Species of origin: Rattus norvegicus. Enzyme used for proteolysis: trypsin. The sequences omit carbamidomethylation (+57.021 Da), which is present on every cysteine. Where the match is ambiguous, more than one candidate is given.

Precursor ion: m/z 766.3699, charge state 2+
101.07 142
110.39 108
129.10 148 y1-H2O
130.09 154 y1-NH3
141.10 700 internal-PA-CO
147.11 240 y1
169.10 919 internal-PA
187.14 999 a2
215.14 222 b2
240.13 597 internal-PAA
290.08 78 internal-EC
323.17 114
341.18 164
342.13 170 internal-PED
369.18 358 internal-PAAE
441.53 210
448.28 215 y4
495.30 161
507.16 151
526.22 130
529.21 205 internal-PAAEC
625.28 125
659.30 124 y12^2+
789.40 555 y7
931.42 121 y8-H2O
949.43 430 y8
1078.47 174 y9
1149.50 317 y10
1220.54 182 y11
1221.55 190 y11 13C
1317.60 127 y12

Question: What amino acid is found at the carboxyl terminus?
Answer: K = lysine.

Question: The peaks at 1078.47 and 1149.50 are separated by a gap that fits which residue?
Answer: Observed difference: 71.03. Matching residue: alanine (A). Residue mass: 71.04.

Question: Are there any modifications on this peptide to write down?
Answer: No.

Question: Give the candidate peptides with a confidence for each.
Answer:
1) TLPAAECPEDTTVK [99%]

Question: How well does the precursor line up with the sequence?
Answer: By calculation the m/z is 766.3691, which means an error of +1.1 ppm.

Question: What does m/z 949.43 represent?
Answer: What appears at m/z 949.43 is y8, namely the last 8 residues (CPEDTTVK), charge 1+.

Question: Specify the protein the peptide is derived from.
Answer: BWK3 (Q5VLR6), residues 211 to 224.